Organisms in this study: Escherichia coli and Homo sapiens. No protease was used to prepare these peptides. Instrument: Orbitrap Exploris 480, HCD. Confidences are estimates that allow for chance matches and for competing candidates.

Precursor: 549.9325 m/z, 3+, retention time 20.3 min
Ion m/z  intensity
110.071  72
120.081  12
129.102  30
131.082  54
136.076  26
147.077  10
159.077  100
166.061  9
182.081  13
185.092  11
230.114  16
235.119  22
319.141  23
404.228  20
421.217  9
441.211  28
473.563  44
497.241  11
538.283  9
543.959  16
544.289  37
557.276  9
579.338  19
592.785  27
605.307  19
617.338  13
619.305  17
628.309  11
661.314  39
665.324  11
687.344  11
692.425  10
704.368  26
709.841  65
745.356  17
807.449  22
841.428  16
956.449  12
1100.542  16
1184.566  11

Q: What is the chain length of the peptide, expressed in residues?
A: 14 amino acid residues.

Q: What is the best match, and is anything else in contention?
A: {"SAAPHAMRHIQEHY": 0.99}

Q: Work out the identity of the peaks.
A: 182.081 -> y1 | 319.141 -> y2 | 1184.566 -> y9 | 592.785 -> y9++ | 661.314 -> y10++ | 709.841 -> y11++ | 473.563 -> y11+++ | 745.356 -> y12++ | 497.241 -> y12+++ | 159.077 -> b2 | 230.114 -> b3 | 665.324 -> b12++ | 131.082 -> a2 | 235.119 -> internal-PH | 110.071 -> imm H | 136.076 -> imm Y
Likely also present: RALTHIDHSLSRQN [z=3] - 579.338 -> b5 | 617.338 -> y5 | 692.425 -> b6 | 704.368 -> y6 | 807.449 -> b7 | 841.428 -> y7 | 956.449 -> y8